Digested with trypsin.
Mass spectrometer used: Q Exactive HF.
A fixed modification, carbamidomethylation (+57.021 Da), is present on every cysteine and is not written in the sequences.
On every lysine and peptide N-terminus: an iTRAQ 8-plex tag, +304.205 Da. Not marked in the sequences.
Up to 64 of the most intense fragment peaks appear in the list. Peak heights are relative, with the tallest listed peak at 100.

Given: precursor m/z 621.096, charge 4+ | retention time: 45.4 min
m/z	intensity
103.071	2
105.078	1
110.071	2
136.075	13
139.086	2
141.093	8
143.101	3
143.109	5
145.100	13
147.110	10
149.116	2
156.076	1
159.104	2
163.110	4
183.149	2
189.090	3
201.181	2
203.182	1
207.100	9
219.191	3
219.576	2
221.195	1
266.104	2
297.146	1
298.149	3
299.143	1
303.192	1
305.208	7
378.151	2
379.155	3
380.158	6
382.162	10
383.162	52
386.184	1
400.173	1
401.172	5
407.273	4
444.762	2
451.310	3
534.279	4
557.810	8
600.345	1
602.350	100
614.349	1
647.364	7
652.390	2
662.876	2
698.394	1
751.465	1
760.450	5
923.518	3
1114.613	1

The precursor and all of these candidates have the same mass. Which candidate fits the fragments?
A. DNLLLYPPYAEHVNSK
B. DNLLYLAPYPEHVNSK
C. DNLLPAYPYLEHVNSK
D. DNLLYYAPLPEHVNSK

DNLLYYAPLPEHVNSK, candidate D.

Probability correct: 0.99
Fragment ions: 110.07 -> imm(H); 136.08 -> imm(Y); 444.76 -> y5^2; 451.31 -> y1; 534.28 -> b2; 557.81 -> y7^2; 614.35 -> y8^2; 647.36 -> b3; 652.39 -> y3; 662.88 -> y9^2; 698.39 -> y10^2; 751.47 -> y4; 760.45 -> b4; 923.52 -> b5; 1114.61 -> y7